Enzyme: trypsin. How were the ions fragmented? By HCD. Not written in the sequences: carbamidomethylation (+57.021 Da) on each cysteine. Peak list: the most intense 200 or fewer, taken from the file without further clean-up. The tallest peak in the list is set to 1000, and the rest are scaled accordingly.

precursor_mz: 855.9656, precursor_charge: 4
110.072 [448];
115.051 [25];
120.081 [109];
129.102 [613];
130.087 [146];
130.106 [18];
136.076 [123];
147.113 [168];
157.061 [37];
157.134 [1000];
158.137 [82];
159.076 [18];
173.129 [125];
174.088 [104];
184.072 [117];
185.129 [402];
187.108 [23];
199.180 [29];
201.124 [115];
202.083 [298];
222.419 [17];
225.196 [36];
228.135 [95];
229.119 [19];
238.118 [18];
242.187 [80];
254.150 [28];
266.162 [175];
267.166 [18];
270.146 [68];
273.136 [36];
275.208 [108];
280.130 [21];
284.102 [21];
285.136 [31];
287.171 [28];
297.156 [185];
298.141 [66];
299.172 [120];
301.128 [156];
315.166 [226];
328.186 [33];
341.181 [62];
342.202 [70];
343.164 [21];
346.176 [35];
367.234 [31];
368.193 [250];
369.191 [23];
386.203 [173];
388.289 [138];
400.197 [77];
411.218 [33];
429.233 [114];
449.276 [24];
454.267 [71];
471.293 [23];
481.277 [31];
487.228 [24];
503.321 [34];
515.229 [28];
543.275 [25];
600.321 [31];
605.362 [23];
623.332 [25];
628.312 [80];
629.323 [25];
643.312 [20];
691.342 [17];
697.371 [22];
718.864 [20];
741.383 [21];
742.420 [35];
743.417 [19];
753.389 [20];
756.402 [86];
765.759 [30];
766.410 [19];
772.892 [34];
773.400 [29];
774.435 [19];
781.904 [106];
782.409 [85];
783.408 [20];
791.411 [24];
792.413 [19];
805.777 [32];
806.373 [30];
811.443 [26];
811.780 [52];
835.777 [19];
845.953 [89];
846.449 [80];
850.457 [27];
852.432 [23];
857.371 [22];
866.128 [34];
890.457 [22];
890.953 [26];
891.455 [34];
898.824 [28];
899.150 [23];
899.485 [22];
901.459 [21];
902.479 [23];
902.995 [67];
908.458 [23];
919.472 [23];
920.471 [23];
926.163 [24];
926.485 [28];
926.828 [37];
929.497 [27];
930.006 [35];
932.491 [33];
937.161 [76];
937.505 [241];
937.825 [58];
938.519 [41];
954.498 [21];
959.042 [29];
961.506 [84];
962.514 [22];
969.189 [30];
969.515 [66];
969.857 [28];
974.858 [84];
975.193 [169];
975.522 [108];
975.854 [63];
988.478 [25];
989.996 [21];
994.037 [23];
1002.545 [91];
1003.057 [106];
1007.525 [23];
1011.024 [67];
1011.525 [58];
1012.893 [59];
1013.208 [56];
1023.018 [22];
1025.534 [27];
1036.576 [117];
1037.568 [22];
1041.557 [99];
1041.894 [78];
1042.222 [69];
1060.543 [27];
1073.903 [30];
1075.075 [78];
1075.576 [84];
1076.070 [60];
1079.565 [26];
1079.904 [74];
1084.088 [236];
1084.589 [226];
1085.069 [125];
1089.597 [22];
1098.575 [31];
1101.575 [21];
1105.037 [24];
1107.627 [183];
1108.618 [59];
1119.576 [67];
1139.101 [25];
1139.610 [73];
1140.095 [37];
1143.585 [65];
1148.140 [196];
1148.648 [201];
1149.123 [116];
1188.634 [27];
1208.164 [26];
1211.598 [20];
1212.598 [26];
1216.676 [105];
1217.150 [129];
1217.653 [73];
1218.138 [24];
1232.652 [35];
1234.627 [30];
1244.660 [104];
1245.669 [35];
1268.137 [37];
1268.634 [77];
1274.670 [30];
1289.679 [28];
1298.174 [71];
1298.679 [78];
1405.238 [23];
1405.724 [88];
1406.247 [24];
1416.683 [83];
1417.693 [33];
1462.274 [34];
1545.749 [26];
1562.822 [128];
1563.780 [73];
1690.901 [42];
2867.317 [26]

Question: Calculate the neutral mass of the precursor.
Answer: A neutral mass of 3419.833 Da follows from (m/z − 1.00728) × 4.

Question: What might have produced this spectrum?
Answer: ALNSIIDVYHKYSLIKGNFHAVYRDDLKK (0.99)

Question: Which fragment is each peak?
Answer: 110.072 [H immonium], 120.081 [F immonium], 129.102 [y1-H2O], 130.087 [y1-NH3], 130.106 [y1-H2O 13C], 136.076 [Y immonium], 147.113 [y1], 157.134 [a2], 158.137 [a2 13C], 173.129 [int SI-CO], 174.088 [int NS-CO], 184.072 [int NS-H2O], 185.129 [b2], 201.124 [int SI], 202.083 [int NS], 228.135 [int LN], 229.119 [int ID], 242.187 [int IK], 266.162 [int HK], 267.166 [int HK 13C], 273.136 [int YH-CO], 275.208 [y2], 285.136 [int FH], 297.156 [int LNS-H2O], 299.172 [b3], 301.128 [int YH], 315.166 [int LNS], 328.186 [int IDV], 342.202 [int IID], 368.193 [b4-H2O], 386.203 [b4], 388.289 [y3], 400.197 [int VYH], 429.233 [int SIID], 481.277 [b5-H2O], 503.321 [y4], 515.229 [int DVYH], 753.389 [y12^2], 765.759 [y19^3], 772.892 [y13-H2O^2], 773.400 [y13-H2O^2 13C], 774.435 [y6], 781.904 [y13^2], 782.409 [y13^2 13C], 811.443 [y20^3], 811.780 [y20^3 13C], 845.953 [y14^2], 846.449 [y14^2 13C], 898.824 [y22^3], 902.479 [y15^2], 930.006 [b16^2], 937.161 [y23^3], 937.505 [y7], 959.042 [y16^2], 974.858 [y24^3], 975.193 [y24^3 13C], 975.522 [y24^3 13C2], 975.854 [y24^3 13C3], 994.037 [y17-NH3^2], 1002.545 [y17^2], 1036.576 [y8], 1041.557 [y26^3], 1041.894 [y26^3 13C], 1042.222 [y26^3 13C2], 1075.075 [y18-H2O^2], 1075.576 [y18-H2O^2 13C], 1076.070 [y18-H2O^2 13C2], 1079.565 [y27^3], 1079.904 [y27^3 13C], 1084.088 [y18^2], 1084.589 [y18^2 13C], 1089.597 [y9-H2O], 1107.627 [y9], 1139.610 [y19-NH3^2], 1148.140 [y19^2], 1148.648 [y19^2 13C], 1149.123 [b20-NH3^2], 1208.164 [y20-NH3^2], 1216.676 [y20^2], 1244.660 [y10], 1245.669 [y10 13C], 1289.679 [y21-NH3^2], 1298.174 [y21^2], 1298.679 [y21^2 13C], 1405.238 [y23^2], 1562.822 [y13], 1690.901 [y14]

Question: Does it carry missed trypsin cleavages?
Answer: 4, namely after K11, K16, R24 and K28.

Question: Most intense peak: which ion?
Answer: m/z 157.134 corresponds to a2, i.e. the first 2 residues (AL), charge 1+, minus CO.